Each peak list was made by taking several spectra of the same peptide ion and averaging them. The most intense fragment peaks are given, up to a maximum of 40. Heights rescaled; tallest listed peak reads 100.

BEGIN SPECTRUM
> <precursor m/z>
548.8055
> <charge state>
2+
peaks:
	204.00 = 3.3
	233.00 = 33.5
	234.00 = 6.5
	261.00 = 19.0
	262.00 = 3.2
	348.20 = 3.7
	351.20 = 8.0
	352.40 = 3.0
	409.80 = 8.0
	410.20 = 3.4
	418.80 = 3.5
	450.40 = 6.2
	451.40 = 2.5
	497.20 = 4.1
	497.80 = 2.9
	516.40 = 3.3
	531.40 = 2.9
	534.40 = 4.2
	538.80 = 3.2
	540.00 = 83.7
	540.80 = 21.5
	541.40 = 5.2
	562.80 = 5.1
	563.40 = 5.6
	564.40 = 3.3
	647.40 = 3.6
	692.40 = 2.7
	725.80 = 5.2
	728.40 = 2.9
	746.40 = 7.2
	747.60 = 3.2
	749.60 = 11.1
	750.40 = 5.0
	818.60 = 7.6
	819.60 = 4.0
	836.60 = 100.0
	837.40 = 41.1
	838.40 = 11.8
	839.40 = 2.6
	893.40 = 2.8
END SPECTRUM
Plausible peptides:
- FLSGEIVFGK 99%
Modified residues: none
Elemental formula: C53H81N11O14
Intensity explained: 81%
Cleavages seen: 7 of 9
Stretches of unproven order: F1-L2, G9-K10
Identified fragments:
204.00	y2
233.00	a2
261.00	b2
348.20	b3
351.20	y3
409.80	y8-H2O 2+
418.80	y8 2+
450.40	y4
451.40	y4 13C
516.40	b5-H2O
534.40	b5
540.00	p-H2O 2+
563.40	y5
647.40	b6
692.40	y6
728.40	b7-H2O
746.40	b7
747.60	b7 13C
749.60	y7
750.40	y7 13C
818.60	y8-H2O
836.60	y8
837.40	y8 13C
893.40	b8

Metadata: Species sampled: Danio rerio. The peptide ions were fragmented by CID. Fragments were measured at unit resolution, so match them within 0.5 m/z.